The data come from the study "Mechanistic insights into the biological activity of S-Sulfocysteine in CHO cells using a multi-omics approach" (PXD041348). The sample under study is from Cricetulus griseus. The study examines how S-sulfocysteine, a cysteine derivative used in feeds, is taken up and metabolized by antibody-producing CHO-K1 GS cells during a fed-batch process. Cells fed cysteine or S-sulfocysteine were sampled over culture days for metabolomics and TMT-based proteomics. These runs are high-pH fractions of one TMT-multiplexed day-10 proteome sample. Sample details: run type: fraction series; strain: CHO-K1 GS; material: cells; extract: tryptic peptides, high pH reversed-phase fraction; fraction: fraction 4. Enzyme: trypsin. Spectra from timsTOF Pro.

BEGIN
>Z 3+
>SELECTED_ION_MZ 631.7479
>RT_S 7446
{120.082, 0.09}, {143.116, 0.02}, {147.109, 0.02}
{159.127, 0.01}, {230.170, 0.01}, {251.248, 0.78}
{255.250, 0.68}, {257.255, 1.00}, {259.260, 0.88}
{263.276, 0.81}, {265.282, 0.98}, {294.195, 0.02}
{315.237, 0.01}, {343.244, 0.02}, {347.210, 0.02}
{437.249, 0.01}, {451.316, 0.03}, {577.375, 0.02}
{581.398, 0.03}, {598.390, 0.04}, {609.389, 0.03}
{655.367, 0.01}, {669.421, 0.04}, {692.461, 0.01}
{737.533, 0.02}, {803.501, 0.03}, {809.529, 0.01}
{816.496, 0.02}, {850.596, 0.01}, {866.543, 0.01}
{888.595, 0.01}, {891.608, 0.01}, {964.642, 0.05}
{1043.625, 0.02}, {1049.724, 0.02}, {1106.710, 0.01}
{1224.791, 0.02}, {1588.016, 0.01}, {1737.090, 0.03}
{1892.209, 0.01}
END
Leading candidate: (tmtpro)-K(tmtpro)IGGIFAFK(tmtpro) (fairly high, 90%)
Molecular formula: C73[13C]21H152N14[15N]6O19
Bond coverage: 6 of 8
Source protein: Sterol carrier protein 2 (Scp2, G3GW11)
Residues: 454-462
Measured neutral mass: 1892.222 Da
Order not shown by the fragments: K1-I2
Labelled peaks: 120.082 (Imm-F); 451.316 (y1); 598.390 (y2); 669.421 (y3); 816.496 (y4); 850.596 (b2); 964.642 (b4); 1043.625 (y7); 1224.791 (b6)